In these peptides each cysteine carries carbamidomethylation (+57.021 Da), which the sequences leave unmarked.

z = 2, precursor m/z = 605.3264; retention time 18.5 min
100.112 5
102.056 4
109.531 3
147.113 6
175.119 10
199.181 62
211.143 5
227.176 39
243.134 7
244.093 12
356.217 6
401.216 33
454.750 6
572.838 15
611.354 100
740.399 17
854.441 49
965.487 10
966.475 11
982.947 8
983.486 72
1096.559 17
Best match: ILQ(deam)NEPLPER (0.99)
Modified residues: deamidation on Q3 | Precursor mass error: -1.5 ppm | Matched intensity: 89% | Cleavages seen: 7 of 9 | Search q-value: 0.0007 | Protein: Double-stranded RNA-binding protein Staufen homolog 1 (STAU1, O95793) | Observed mass: 1208.638 Da
Ion assignments:
* 175.119 = y1
* 401.216 = y3
* 611.354 = y5
* 740.399 = y6
* 854.441 = y7
* 983.486 = y8
* 1096.559 = y9
* 227.176 = b2
* 356.217 = b3
* 965.487 = y8-H2O
* 199.181 = a2
* 211.143 = internal-PL
* 243.134 = internal-LQ(deam)
* 244.093 = internal-Q(deam)N
* 102.056 = immonium E

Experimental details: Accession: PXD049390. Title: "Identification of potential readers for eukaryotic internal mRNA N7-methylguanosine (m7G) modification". Biological source: Homo sapiens. The study looks for proteins that preferentially bind internal N7-methylguanosine (m7G) in mRNA. Biotinylated in vitro transcribed RNA probes carrying unmodified G or m7G were incubated with HepG2 cell lysate, and the streptavidin pull-downs were analysed by gel-fractionated protein mass spectrometry, one sample per probe split into 10 gel bands. Sample conditions: strain: HepG2; material: cell lysate; extract: biotinylated RNA probe streptavidin pull-down; fraction: gel band 04. The protease used was trypsin. Recorded on Orbitrap Fusion Lumos.